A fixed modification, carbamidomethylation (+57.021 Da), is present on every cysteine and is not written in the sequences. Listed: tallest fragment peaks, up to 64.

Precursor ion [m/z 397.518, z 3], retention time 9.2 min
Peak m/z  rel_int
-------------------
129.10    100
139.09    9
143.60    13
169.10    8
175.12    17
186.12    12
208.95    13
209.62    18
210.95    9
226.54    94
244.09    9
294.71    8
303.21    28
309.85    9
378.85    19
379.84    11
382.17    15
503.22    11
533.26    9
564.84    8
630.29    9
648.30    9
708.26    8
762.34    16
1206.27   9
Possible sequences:
* GKNENDDDKR (0.99)
Chemical formula: C45H75N17O21; Monoisotopic mass: 1189.5323 Da; Bonds covered: 7 of 9; Precursor neutral mass: 1189.532 Da; Order not fixed by the main ion series: G1-K2, N3-E4
Fragment assignments: 303.21 -> y2; 209.62 -> y3^2; 175.12 -> y1; 762.34 -> y6; 143.60 -> y2-17^2; 186.12 -> b2; 503.22 -> y8^2; 648.30 -> y5; 533.26 -> y4; 169.10 -> b2-17

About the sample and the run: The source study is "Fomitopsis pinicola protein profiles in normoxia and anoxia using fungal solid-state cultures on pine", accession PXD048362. This sample is of Fomitopsis pinicola origin. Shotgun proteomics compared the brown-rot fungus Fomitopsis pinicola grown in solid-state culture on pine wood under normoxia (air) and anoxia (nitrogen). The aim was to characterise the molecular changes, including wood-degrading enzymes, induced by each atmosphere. Proteins were digested with trypsin. Spectrometer: Orbitrap Exploris 480.